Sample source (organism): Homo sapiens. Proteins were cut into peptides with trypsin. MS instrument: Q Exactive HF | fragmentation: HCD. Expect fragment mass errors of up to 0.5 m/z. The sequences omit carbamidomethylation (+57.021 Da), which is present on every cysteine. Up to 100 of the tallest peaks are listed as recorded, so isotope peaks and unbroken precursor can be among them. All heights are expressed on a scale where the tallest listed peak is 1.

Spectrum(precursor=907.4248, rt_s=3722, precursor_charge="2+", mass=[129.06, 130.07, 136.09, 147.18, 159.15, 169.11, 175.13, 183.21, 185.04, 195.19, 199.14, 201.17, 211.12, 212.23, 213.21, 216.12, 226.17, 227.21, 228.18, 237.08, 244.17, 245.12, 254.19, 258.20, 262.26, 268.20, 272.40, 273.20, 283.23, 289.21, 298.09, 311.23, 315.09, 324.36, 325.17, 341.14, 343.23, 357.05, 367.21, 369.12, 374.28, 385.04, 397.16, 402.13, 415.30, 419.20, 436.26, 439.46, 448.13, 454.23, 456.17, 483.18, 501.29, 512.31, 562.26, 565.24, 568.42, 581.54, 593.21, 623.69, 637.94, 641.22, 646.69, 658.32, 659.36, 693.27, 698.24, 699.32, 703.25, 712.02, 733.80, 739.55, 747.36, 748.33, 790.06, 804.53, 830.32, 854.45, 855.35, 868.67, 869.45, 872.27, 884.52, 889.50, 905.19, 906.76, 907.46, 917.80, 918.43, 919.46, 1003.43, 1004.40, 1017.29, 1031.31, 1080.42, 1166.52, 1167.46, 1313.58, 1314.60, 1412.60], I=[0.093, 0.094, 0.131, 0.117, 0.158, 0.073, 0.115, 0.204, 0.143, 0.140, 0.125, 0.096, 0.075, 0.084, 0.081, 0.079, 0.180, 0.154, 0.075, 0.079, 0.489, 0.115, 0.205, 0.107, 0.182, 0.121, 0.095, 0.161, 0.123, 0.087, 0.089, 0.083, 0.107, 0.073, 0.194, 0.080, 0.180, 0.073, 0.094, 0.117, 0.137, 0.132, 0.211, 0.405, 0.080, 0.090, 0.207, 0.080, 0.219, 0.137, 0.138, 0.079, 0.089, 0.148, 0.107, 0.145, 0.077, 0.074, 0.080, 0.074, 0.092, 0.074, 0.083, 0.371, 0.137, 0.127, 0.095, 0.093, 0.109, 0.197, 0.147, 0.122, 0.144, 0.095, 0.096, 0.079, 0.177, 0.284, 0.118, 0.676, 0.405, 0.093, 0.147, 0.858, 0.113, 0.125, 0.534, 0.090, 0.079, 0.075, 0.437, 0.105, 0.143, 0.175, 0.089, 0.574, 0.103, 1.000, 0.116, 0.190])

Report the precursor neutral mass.
1812.835 Da, where the mass equals 2 times (m/z − 1.00728).

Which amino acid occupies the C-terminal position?
Residue: arginine (R).

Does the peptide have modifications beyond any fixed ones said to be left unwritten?
Nope.

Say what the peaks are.
y1+ +R = 175.13, y2+ +N = 289.21, y3+ +F = 436.26, y4+ +E = 565.24, y5+ +Q = 693.27, y7+ +PV = 889.50, y8+ +N = 1003.43, y9+ +Y = 1166.52, y10+ +F = 1313.58, y11+ +V = 1412.60, b2+ +SA = 159.15, b3+ +N = 273.20, b4+ +E = 402.13, b5+ +V = 501.29, y3-NH3+ = 419.20, b4-NH3+ = 385.04, b5-H2O+ = 483.18, imm(Y) = 136.09, y9+ isotope = 1167.46, y10+ isotope = 1314.60

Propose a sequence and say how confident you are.
SANEVFYNPVQEFNR (prob. 99%)